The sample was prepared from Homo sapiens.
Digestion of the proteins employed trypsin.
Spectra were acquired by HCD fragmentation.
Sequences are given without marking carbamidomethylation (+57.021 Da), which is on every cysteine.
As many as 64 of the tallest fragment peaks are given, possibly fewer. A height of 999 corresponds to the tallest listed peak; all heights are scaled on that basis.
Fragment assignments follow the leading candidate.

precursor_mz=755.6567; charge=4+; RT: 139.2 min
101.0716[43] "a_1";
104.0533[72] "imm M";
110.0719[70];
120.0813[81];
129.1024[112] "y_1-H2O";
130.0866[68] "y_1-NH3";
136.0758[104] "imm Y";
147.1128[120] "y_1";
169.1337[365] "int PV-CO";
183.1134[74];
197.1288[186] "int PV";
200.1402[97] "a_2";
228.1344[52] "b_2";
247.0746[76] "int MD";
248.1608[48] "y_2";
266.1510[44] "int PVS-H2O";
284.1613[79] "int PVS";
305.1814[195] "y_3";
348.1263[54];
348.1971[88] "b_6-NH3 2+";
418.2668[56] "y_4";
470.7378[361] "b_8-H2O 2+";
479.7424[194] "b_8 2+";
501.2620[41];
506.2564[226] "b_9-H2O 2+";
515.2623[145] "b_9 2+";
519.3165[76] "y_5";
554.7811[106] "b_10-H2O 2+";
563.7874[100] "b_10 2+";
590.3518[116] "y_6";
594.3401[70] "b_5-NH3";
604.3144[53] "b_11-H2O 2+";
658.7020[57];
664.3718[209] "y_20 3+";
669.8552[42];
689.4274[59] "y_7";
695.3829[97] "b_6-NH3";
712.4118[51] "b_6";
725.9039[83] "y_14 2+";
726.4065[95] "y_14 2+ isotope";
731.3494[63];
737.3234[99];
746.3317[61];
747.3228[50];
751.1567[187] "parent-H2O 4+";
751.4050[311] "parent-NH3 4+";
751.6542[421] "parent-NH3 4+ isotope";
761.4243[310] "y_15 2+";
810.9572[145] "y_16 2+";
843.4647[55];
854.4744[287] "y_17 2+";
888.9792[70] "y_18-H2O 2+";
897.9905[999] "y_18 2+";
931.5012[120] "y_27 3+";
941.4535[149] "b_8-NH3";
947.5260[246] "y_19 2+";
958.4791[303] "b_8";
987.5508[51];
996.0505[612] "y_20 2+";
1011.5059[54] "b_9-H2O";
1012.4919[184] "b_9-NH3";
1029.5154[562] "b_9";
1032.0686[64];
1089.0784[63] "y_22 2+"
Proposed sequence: QVQRVTMDAPVSSVALRQSGGYVATIGTK
Confidence: near certain
Not ruled out: none
Modified residues: none
Error: +1.9 ppm
Protein: Regucalcin (RGN, Q15493)
Residues: 48-76
Protein's organism: Homo sapiens
Precursor neutral mass: 3018.598 Da